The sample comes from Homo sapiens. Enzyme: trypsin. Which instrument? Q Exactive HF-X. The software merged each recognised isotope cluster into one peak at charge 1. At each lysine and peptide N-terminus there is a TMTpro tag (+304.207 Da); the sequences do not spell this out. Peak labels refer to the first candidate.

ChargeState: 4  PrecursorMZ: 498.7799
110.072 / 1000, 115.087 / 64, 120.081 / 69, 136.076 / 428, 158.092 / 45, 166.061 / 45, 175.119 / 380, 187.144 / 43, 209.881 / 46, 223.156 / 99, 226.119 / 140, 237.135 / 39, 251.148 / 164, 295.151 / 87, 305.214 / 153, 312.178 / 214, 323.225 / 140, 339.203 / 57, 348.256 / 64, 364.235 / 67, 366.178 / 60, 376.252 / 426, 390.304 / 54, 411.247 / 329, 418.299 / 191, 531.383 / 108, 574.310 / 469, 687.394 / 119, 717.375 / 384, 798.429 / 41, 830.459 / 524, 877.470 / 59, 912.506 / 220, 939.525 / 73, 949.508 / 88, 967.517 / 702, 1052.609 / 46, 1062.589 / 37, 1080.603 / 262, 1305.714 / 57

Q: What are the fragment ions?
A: y1 +R at 175.119; y2 +H at 312.178; y3 +V at 411.247; y4 +Y at 574.310; y5 +I at 687.394; y7 +PQ at 912.506; b1 +A at 376.252; b4 +PED at 717.375; b5 +I at 830.459; b6 +H at 967.517; b7 +I at 1080.603; b9 +PQ at 1305.714; y1-NH3 at 158.092; y2-NH3 at 295.151; y6-NH3 at 798.429; b6-H2O at 949.508; b7-H2O at 1062.589; a1 at 348.256; a6 at 939.525; a7 at 1052.609; int(PQ) at 226.119; int(VH) at 237.135; int(IPQ) at 339.203; int(IHI) at 364.235; int(DIH) at 366.178; imm H at 110.072; imm Y at 136.076; intact tag at 305.214

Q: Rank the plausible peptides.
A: APEDIHIPQIYVHR
Estimated confidence: firm, 99%

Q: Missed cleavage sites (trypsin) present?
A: No, none.

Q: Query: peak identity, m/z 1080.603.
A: m/z 1080.603 is labelled b7, which refers to the first 7 residues (APEDIHI), charge 1+.